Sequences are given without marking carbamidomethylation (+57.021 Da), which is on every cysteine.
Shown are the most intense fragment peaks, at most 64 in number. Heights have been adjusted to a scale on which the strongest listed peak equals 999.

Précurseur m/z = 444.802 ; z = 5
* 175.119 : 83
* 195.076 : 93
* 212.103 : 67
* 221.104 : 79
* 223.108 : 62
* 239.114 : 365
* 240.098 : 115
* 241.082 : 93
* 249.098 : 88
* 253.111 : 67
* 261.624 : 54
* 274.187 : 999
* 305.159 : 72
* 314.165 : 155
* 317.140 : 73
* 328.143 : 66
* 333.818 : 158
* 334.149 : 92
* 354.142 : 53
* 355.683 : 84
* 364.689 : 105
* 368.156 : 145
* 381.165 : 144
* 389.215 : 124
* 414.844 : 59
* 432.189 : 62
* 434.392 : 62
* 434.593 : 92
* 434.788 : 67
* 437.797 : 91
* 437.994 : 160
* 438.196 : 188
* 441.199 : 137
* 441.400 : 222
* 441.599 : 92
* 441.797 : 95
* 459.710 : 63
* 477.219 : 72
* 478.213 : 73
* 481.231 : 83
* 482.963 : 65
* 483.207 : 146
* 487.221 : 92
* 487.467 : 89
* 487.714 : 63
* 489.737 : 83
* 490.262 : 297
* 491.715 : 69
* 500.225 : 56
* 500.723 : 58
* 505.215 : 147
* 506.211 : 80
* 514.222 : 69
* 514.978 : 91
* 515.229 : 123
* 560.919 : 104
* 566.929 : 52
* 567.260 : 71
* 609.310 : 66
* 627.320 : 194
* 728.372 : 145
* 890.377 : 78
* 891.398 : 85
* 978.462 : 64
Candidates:
1. QE[Dehydrated]QHQEQHNTSYTHTDVR (confidence 0.55)
2. QEQHQE[Dehydrated]QHNTSYTHTDVR (confidence 0.15)
3. QEQHQEQHNT[Dehydrated]SYTHTDVR (confidence 0.05)
Ion assignments (top candidate): 175.119 [y(1) +R], 274.187 [y(2) +V], 389.215 [y(3) +D], 490.262 [y(4) +T], 627.320 [y(5) +H], 314.165 [y(5)²⁺], 728.372 [y(6) +T], 364.689 [y(6)²⁺], 978.462 [y(8) +SY], 489.737 [y(8)²⁺], 240.098 [b(2) +QE[Dehydrated]], 368.156 [b(3) +Q], 505.215 [b(4) +H], 253.111 [b(4)²⁺], 317.140 [b(5)²⁺ +Q], 890.377 [b(7) +EQ], 514.222 [b(8)²⁺ +H], 381.165 [b(9)³⁺ +N], 414.844 [b(10)³⁺ +T], 609.310 [y(5)-H2O], 305.159 [y(5)-H2O²⁺], 355.683 [y(6)-H2O²⁺], 212.103 [a(2)], 477.219 [a(4)], 441.199 [precursor-H2O⁵⁺], 441.400 [precursor-NH3⁵⁺], 221.104 [internal-TH-H2O], 239.114 [internal-TH], 354.142 [internal-HTD], 441.599 [precursor-NH3⁵⁺+i], 441.797 [precursor-NH3⁵⁺+2i]

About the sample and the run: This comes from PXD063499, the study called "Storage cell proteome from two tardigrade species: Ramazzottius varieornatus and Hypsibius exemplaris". Species in the dataset: Ramazzottius varieornatus and Hypsibius exemplaris. Two tardigrade species with different desiccation tolerance were compared by proteomics of their isolated storage cells, aiming to identify protein differences that could explain the tolerance disparity. Storage cells were isolated from starved adult animals of each species. Sample details: material: storage cells; treatment: starved 48 h. The proteins underwent trypsin digestion. The spectra come from Orbitrap Exploris 480, and fragmentation was by HCD.